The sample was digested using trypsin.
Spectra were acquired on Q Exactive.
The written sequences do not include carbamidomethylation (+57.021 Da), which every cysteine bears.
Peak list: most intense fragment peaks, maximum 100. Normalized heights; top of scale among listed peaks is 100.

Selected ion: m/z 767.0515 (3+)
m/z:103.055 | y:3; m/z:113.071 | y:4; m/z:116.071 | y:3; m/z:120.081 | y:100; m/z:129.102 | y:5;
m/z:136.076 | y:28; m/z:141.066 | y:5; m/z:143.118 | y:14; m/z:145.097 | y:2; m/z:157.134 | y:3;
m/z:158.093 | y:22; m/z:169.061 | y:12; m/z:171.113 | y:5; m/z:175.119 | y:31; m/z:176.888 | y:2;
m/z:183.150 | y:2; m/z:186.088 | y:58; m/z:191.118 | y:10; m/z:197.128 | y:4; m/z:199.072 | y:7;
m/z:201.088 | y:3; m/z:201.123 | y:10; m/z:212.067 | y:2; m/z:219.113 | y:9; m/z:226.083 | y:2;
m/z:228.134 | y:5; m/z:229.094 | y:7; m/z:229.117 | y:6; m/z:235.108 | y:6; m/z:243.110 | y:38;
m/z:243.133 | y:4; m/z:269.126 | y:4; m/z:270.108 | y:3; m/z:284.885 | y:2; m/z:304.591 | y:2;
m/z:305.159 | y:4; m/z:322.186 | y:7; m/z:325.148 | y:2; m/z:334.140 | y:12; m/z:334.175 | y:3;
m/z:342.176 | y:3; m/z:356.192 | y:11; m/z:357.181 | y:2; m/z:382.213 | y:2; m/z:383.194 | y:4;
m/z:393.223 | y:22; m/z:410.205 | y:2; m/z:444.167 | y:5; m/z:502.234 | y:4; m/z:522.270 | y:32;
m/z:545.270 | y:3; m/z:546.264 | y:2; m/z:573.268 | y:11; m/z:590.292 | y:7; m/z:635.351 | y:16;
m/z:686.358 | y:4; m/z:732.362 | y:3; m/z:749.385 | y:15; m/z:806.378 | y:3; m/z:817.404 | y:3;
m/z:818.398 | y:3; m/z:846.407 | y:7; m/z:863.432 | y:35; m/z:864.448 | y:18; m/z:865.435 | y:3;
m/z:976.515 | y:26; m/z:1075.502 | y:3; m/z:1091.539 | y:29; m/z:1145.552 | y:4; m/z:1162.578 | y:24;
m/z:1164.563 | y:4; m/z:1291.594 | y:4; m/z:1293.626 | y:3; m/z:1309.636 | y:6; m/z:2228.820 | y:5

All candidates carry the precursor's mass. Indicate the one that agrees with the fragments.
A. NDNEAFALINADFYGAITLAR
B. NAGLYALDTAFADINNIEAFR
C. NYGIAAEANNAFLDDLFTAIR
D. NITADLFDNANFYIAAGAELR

Choose B, NAGLYALDTAFADINNIEAFR.

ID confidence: firm, 99%
Ions assigned: 120.081 Imm-F; 136.076 Imm-Y; 143.118 int(GL-28); 158.093 a2; 169.061 b2-17; 171.113 int(GL); 175.119 y1; 186.088 b2; 191.118 int(AF-28); 201.088 int(EA); 201.123 int(LD-28); 219.113 int(AF); 226.083 b3-17; 228.134 int(IN); 229.094 int(NN); 229.117 int(LD); 235.108 int(YA); 243.110 b3; 243.133 int(IE); 305.159 y2-17; 322.186 y2; 334.140 int(FAD); 334.175 int(GLY); 342.176 int(INN); 356.192 b4; 393.223 y3; 502.234 b5-17; 522.270 y4; 573.268 b6-17; 590.292 b6; 635.351 y5; 686.358 b7-17; 732.362 y6-17; 749.385 y6; 818.398 b8; 846.407 y7-17; 863.432 y7; 976.515 y8; 1091.539 y9; 1145.552 y10-17; 1162.578 y10; 1309.636 y11